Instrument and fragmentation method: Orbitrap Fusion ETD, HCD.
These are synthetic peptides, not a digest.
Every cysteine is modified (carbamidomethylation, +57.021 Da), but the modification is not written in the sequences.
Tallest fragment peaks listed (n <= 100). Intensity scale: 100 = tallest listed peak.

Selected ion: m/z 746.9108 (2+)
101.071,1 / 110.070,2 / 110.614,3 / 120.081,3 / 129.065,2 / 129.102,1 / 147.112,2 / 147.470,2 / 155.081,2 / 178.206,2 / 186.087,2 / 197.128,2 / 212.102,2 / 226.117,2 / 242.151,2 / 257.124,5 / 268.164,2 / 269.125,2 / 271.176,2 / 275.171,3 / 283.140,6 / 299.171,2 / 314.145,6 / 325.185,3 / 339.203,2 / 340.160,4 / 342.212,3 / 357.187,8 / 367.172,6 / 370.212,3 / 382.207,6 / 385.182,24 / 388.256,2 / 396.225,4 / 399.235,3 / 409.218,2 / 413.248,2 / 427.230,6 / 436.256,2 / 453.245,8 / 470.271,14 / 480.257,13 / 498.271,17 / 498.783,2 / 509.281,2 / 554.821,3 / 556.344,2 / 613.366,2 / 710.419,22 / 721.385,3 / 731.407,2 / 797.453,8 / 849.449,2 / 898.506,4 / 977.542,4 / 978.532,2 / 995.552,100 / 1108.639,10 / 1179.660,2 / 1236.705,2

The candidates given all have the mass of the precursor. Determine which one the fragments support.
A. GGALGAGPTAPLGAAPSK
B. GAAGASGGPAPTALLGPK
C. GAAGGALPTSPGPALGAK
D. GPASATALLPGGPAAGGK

C

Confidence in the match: 0.99
What each peak is: 101.071 a2; 129.065 b2; 129.102 y1-H2O; 147.112 y1; 155.081 internal PG; 186.087 internal AGG; 226.117 internal GPA; 242.151 internal GAL; 257.124 b4; 275.171 y3; 299.171 internal GGAL; 314.145 b5; 339.203 internal GALP; 357.187 a6; 367.172 b6-H2O; 385.182 b6; 388.256 y4; 399.235 y9^2; 436.256 internal PGPAL; 470.271 a7; 480.257 b7-H2O; 498.271 b7; 554.821 y12^2; 556.344 y6; 613.366 y7; 710.419 y8; 797.453 y9; 898.506 y10; 977.542 y11-H2O; 978.532 y11-NH3; 995.552 y11; 1108.639 y12; 1179.660 y13; 1236.705 y14